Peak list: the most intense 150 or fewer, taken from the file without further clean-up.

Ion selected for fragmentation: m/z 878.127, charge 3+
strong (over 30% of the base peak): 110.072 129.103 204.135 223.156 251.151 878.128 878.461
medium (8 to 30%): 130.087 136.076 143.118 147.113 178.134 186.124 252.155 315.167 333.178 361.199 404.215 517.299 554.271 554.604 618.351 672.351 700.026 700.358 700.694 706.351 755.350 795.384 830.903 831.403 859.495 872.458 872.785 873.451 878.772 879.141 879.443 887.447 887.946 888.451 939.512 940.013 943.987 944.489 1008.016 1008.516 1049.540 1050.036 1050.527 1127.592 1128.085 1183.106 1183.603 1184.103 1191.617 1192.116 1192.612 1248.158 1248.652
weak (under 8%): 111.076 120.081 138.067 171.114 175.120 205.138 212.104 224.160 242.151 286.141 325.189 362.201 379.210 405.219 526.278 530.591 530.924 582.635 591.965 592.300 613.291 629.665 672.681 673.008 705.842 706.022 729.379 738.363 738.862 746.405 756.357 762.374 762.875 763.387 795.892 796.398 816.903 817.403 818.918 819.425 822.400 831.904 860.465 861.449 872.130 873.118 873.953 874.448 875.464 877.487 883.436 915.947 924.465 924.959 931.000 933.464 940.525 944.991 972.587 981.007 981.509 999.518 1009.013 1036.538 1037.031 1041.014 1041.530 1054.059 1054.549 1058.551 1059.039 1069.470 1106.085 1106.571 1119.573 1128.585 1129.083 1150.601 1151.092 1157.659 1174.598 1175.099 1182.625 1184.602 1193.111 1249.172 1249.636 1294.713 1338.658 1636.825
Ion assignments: 147.113 y1 +K, 204.135 y2 +G, 333.178 y3 +E, 404.215 y4 +A, 517.299 y5 +I, 618.351 y6 +T, 746.405 y7 +Q, 859.495 y8 +L, 1157.659 y11 +NAI, 1294.713 y12 +H, 939.512 y17++, 1054.059 y19++ +ND, 1127.592 y20++ +F, 1191.617 y21++ +Q, 1248.158 y22++ +L, 251.151 b2 +HL, 379.210 b3 +Q, 526.278 b4 +F, 755.350 b6 +ND, 1069.470 b9 +QAD, 613.291 b10++ +R, 1338.658 b11 +I, 738.363 b12++ +H, 795.384 b13++ +N, 830.903 b14++ +A, 887.447 b15++ +I, 943.987 b16++ +L, 1008.016 b17++ +Q, 1058.551 b18++ +T, 1150.601 b20++ +IA, 129.103 y1-H2O, 130.087 y1-NH3, 186.124 y2-H2O, 315.167 y3-H2O, 729.379 y7-NH3, 1183.106 y21-NH3++, 361.199 b3-H2O, 1049.540 b18-H2O++, 1106.085 b19-H2O++, 1106.571 b19-NH3++, 223.156 a2, 872.130 parent-H2O+++, 872.458 parent-NH3+++, 878.128 parent+++, 242.151 int. LQ, 110.072 imm(H), 120.081 imm(F), 111.076 imm(H) M+1, 205.138 y2 M+1, 224.160 a2 M+1, 252.155 b2 M+1, 362.201 b3-H2O M+1, 405.219 y4 M+1, 738.862 b12++ M+1, 756.357 b6 M+1, 795.892 b13++ M+1, 796.398 b13++ M+2, 831.403 b14++ M+1, 831.904 b14++ M+2, 872.785 parent-NH3+++ M+1, 873.118 parent-NH3+++ M+2, 873.451 parent-NH3+++ M+3, 878.461 parent+++ M+1, 887.946 b15++ M+1, 888.451 b15++ M+2, 940.013 y17++ M+1, 944.489 b16++ M+1, 944.991 b16++ M+2, 1008.516 b17++ M+1, 1009.013 b17++ M+2, 1050.036 b18-H2O++ M+1, 1128.085 y20++ M+1, 1128.585 y20++ M+2, 1129.083 y20++ M+3, 1183.603 y21-NH3++ M+1, 1184.103 y21-NH3++ M+2, 1184.602 y21-NH3++ M+3, 1192.116 y21++ M+1, 1192.612 y21++ M+2, 1193.111 y21++ M+3, 1248.652 y22++ M+1
Top hit: HLQFNDQADRIHNAILQTIAEGK
How sure: high
PTMs: none; Molecular formula: C114H182N36O36; Calculated monoisotopic mass: 2631.3517 Da; Matched intensity: 73%; Order not shown by the fragments: N5-D6, Q7-D9

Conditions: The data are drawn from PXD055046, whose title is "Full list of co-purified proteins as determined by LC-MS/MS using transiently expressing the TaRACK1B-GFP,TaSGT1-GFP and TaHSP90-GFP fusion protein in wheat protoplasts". Material from Triticum aestivum was analysed. Recorded for this sample: material: protoplasts; genotype: transient expression of TaSGT1-GFP; treatment: bait TaSGT1-GFP; time: 16 h after transfection; extract: immunoprecipitation eluate. Digestion enzyme: trypsin. Fragmentation | HCD.